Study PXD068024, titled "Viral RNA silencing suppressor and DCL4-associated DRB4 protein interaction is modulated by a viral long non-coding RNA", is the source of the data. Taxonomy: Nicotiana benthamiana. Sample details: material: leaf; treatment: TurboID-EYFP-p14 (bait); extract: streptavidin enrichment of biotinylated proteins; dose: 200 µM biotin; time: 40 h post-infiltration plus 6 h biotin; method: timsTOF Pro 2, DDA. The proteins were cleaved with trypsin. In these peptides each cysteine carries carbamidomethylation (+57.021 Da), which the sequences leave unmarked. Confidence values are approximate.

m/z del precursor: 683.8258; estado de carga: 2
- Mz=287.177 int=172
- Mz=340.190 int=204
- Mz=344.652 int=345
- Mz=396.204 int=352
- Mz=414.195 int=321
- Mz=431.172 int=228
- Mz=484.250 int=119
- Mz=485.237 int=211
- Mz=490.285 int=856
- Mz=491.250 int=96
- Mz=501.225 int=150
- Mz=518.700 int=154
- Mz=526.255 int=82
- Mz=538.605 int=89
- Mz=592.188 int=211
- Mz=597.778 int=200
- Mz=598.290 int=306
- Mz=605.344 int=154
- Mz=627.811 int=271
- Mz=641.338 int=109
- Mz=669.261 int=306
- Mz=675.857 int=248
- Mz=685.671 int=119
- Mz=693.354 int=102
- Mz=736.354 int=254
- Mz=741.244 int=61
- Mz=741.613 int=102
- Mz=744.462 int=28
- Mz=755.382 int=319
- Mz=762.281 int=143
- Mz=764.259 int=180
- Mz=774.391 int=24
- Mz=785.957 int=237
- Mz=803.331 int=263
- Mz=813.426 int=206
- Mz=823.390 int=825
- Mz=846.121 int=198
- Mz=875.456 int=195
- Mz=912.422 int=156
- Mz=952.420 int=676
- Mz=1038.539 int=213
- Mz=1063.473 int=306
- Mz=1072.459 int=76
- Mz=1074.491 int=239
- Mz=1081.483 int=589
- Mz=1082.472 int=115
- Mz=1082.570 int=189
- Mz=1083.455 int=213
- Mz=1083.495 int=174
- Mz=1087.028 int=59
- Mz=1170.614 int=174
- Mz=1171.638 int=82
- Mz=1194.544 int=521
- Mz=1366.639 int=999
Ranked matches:
- TAIEESMDELTK: 99%
Modifications: none
Molecular formula: C56H95N13O24S
Theoretical neutral mass: 1365.6334 Da
Precursor error: +2.7 ppm
Intensity explained: 40%
Bond coverage: 6 of 11
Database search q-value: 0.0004
Observed mass: 1365.637 Da
Peak assignments:
490.285: y4+
736.354: y6+ +MD
823.390: y7+ +S
952.420: y8+ +E
1081.483: y9+ +E
1194.544: y10+ +I
597.778: y10++
1063.473: y9-H2O+
526.255: b5-H2O+
1366.639: precursor+